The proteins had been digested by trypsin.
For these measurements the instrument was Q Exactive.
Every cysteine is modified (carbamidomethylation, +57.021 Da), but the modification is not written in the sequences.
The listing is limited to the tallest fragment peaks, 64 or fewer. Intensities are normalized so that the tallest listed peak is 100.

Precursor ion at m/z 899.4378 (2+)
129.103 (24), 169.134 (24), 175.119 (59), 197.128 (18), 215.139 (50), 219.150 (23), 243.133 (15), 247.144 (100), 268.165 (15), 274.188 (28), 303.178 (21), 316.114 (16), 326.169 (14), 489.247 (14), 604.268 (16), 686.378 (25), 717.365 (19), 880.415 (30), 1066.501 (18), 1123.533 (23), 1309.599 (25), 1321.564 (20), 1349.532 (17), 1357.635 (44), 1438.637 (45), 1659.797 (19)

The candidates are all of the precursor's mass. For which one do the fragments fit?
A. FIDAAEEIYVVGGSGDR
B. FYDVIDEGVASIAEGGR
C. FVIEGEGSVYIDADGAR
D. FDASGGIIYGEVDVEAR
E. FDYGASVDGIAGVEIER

The answer is C, FVIEGEGSVYIDADGAR.

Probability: 99%
Marked peaks: {"y1+": 175.119, "internal IE-CO": 215.139, "a2+": 219.150, "internal IE": 243.133, "b2+": 247.144, "y3+": 303.178, "internal EGE": 316.114, "y5+": 489.247, "y6+": 604.268, "y8+": 880.415, "y10+": 1066.501, "y11+": 1123.533, "y13+": 1309.599, "y14+": 1438.637}